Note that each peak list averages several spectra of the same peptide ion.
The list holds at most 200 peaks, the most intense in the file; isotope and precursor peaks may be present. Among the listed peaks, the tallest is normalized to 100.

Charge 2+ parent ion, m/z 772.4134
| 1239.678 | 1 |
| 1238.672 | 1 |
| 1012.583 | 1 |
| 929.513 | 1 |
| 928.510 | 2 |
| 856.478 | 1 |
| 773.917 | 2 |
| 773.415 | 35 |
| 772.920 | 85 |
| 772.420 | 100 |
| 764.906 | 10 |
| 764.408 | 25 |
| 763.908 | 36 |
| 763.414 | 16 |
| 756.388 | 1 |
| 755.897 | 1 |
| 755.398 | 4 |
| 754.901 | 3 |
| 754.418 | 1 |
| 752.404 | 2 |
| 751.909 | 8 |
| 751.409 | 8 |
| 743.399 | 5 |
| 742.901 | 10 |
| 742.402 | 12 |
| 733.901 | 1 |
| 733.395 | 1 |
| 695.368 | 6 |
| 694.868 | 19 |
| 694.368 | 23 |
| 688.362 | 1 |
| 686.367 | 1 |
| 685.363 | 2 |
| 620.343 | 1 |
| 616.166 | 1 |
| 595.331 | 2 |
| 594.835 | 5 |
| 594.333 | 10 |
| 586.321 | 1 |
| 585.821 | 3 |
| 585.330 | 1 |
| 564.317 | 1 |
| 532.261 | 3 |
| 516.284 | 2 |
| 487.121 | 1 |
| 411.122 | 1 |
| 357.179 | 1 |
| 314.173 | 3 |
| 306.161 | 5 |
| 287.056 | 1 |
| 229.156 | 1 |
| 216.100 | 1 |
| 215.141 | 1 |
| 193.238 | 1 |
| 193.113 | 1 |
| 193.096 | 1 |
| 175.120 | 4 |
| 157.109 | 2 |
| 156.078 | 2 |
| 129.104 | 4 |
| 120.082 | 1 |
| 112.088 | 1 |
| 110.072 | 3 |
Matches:
1. GAIDMIVRRPEMR	0.90
Mods: none; Theoretical neutral mass: 1542.8123 Da; Matched intensity: 72%; Bonds covered: 5 of 12; Protein match: Acetyl-coenzyme A carboxylase carboxyl transferase subunit beta (accD, P0A9Q5); Location: 255-267
Identified fragments: y1 175.120, y2 306.161, y4 532.261, y5 688.362, y9²⁺ 594.333, b4 357.179, b8 856.478, b9 1012.583, b11 1238.672, b12²⁺ 685.363, y1-H2O 157.109, y9-H2O²⁺ 585.330, y9-NH3²⁺ 585.821, precursor-H2O²⁺ 763.414, precursor-NH3²⁺ 763.908, precursor²⁺ 772.420, imm(R-NH3) 112.088, y9-NH3²⁺ isotope 586.321, y9²⁺ isotope 594.835, y9²⁺ 2nd isotope 595.331, precursor-NH3²⁺ isotope 764.408, precursor-NH3²⁺ 2nd isotope 764.906, precursor²⁺ isotope 772.920, precursor²⁺ 2nd isotope 773.415, precursor²⁺ 3rd isotope 773.917, b11 isotope 1239.678

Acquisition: Species sampled: Escherichia coli. Fragmentation was done with HCD.